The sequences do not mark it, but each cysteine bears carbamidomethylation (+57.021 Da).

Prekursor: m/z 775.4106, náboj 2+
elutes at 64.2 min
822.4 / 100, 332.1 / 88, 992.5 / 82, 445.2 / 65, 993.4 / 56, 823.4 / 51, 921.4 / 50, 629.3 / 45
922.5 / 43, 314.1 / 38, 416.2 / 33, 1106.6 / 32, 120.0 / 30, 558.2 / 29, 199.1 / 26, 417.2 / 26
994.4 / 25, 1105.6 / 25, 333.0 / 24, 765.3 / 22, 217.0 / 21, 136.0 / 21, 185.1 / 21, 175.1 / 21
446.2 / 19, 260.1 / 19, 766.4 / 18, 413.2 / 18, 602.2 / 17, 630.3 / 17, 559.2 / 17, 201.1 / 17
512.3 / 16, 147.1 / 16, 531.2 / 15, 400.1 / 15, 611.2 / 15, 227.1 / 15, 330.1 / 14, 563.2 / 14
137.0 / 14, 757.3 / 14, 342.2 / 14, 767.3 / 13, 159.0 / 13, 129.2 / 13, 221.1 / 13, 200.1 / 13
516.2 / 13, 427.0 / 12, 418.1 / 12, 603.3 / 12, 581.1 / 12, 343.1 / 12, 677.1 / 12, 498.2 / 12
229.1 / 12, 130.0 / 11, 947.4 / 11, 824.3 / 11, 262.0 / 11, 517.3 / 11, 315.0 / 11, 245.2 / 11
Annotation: y(1) +K 147.1, y(2) +I 260.1, y(4) +GV 416.2, y(5) +D 531.2, y(6) +A 602.2, y(7) +Y 765.3, y(8) +G 822.4, y(9) +V 921.4, y(10) +A 992.5, y(11) +L 1105.6, b(2) +DT 217.0, b(3) +D 332.1, b(4) +L 445.2, b(5) +L 558.2, b(6) +A 629.3, y(1)-H2O 129.2, y(3)-NH3 342.2, b(2)-H2O 199.1, b(3)-H2O 314.1, b(6)-H2O 611.2, a(8) 757.3, imm Y 136.0, b(4) isotope 446.2, b(6) isotope 630.3, y(8) isotope 823.4, y(10) isotope 993.4
Possible peptides:
1) DTDLLAVGYADGVIK 0.99
Modifications: none | Calculated monoisotopic mass: 1548.8035 Da | Precursor mass error: +2.0 ppm | Backbone bonds with an ion: 12 of 14 | Protein match: U3 small nucleolar RNA-associated protein 12 (DIP2, Q12220) | Residues: 90-104 | Organism: Saccharomyces cerevisiae | Observed mass: 1548.807 Da

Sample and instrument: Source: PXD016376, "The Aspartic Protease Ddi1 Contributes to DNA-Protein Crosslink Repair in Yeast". The analysed material came from Saccharomyces cerevisiae. Proteolytic enzyme: trypsin. Measured on Orbitrap Fusion (HCD). Low-resolution MS/MS; allow 0.5 m/z on fragment masses.